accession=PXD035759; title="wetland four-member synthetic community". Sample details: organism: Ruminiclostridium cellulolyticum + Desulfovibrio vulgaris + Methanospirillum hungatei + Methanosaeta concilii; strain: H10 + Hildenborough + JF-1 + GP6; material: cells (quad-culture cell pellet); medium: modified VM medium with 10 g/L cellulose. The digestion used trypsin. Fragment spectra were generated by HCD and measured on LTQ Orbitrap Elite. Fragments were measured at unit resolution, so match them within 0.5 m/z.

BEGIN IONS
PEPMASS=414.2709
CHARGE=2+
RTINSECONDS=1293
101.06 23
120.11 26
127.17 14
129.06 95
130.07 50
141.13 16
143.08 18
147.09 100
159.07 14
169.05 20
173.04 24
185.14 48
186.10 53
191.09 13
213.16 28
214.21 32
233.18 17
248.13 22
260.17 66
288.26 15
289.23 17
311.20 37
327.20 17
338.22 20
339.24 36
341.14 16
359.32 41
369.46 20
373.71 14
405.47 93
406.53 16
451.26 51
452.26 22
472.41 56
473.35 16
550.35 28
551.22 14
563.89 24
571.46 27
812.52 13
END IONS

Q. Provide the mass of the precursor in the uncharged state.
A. The m/z less the proton mass (1.00728), all multiplied by 2, is 826.527 Da.

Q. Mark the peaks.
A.
mz,ion
147.09,y1
260.17,y2
359.32,y3
472.41,y4
186.10,b2
129.06,y1-H2O
169.05,b2-NH3
338.22,b4-H2O
451.26,b5-H2O
550.35,b6-H2O
101.06,a1
405.47,precursor-H2O++
473.35,y4 13C

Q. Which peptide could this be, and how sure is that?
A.
1. QGGLLVIK (prob. 0.99)